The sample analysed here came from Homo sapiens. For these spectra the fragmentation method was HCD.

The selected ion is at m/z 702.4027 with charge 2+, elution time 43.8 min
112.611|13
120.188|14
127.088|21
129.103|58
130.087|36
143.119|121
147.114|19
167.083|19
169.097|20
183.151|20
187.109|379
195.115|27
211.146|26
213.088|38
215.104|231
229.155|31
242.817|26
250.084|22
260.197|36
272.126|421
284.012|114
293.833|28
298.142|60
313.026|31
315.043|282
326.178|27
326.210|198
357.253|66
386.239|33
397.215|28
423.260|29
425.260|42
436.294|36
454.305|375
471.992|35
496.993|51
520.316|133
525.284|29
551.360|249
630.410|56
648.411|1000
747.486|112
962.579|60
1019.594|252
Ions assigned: 147.11 (y1 +K), 260.20 (y2 +I), 357.25 (y3 +P), 454.31 (y4 +P), 551.36 (y5 +P), 648.41 (y6 +P), 747.49 (y7 +V), 962.58 (y10 +GSA), 1019.59 (y11 +G), 215.10 (b2 +N[Deamidated]V), 272.13 (b3 +G), 129.10 (y1-H2O), 130.09 (y1-NH3), 436.29 (y4-H2O), 187.11 (a2), 183.15 (internal PI-CO), 195.12 (internal PP), 211.15 (internal PI)
Call: N[Deamidated]VGIGGSAVPPPPIK
Assignment confidence: 99%
Lower-ranked matches: none close
Calculated monoisotopic mass: 1402.7820 Da | Mass error: +6.3 ppm | Bonds covered: 11 of 14 | Protein's organism: Homo sapiens | Neutral mass: 1402.791 Da